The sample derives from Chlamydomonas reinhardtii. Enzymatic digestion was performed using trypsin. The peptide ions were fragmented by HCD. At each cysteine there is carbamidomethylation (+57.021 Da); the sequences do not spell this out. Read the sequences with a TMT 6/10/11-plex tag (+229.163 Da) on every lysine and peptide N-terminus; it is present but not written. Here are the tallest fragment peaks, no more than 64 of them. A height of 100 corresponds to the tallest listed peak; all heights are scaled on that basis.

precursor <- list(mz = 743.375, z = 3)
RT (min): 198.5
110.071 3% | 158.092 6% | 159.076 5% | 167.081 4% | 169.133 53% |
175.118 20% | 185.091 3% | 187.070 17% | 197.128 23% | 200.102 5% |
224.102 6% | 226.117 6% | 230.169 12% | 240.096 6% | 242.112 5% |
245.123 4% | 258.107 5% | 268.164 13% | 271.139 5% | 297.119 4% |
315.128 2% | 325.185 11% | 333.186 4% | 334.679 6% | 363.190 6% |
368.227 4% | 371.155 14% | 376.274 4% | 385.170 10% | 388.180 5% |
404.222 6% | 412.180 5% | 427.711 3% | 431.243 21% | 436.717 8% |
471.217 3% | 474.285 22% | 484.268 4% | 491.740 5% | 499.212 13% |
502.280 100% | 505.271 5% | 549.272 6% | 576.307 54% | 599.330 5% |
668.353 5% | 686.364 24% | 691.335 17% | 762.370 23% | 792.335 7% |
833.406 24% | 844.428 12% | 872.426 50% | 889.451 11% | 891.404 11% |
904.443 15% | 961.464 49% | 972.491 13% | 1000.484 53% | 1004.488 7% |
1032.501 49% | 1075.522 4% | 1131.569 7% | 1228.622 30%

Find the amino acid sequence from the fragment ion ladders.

The precursor sits at m/z 743.375 with charge 3+, so the neutral mass is 2227.103 Da.

The y-ion series, read from the C-terminus, with a start of 19.018 (water plus a proton):
y1 175.118: +156.100 = R
y3 333.186: +158.068 = a gap consistent with A + S, or G + T
y4 404.222: +71.036 = A
y5 505.271: +101.049 = T
y6 576.307: +71.036 = A
y7 691.335: +115.028 = D
y8 762.370: +71.035 = A
y9 833.406: +71.036 = A
y10 904.443: +71.037 = A
y11 961.464: +57.021 = G
y12 1032.501: +71.037 = A
y13 1131.569: +99.068 = V
y14 1228.622: +97.053 = P
MH+ - last y ion: 999.49 = an unread stretch

Start at 1.007 (a proton) and follow the b series from the N-terminus:
b ion 431.243: +430.236 = a gap consistent with N + S, after taking off the terminal +229.16
b ion 502.280: +71.037 = A
b ion 599.330: +97.050 = P
b ion 686.364: +87.034 = S
b ion 872.426: +186.062 = a gap consistent with W, or A + D, or E + G
b ion 1000.484: +128.058 = Q

Sequence with mass gaps: <430.236>APS<186.062>QPVAGAAADATA<158.068>R.

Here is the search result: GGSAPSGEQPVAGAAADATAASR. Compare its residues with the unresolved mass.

430.236 = [TMT6plex]-GGS (calculated 430.238)
186.062 = GE (calculated 186.064)
158.068 = AS (calculated 158.069)
The peptide's calculated mass is 2227.103 Da.

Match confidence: high
Fragment annotation:
158.092: y1-NH3
159.076: internal SA
167.081: internal PS-H2O
169.133: internal PV-CO
175.118: y1
185.091: internal PS
187.070: internal GE
197.128: internal PV
200.102: internal AGA
224.102: internal PSG-H2O
226.117: internal QP
230.169: whole tag
240.096: internal EQ-H2O
242.112: internal PSG
245.123: y2-NH3
258.107: internal EQ
268.164: internal PVA
271.139: internal AGAA
297.119: internal GEQ-H2O
315.128: internal GEQ
325.185: internal QPV
333.186: y3
371.155: internal PSGE
404.222: y4
412.180: internal GEQP
431.243: b3
474.285: a4
484.268: b4-H2O
499.212: internal PSGEQ
502.280: b4
505.271: y5
576.307: y6
599.330: b5
668.353: b6-H2O
686.364: b6
691.335: y7
762.370: y8
833.406: y9
844.428: a8
872.426: b8
904.443: y10
961.464: y11
972.491: a9
1000.484: b9
1032.501: y12
1131.569: y13
1228.622: y14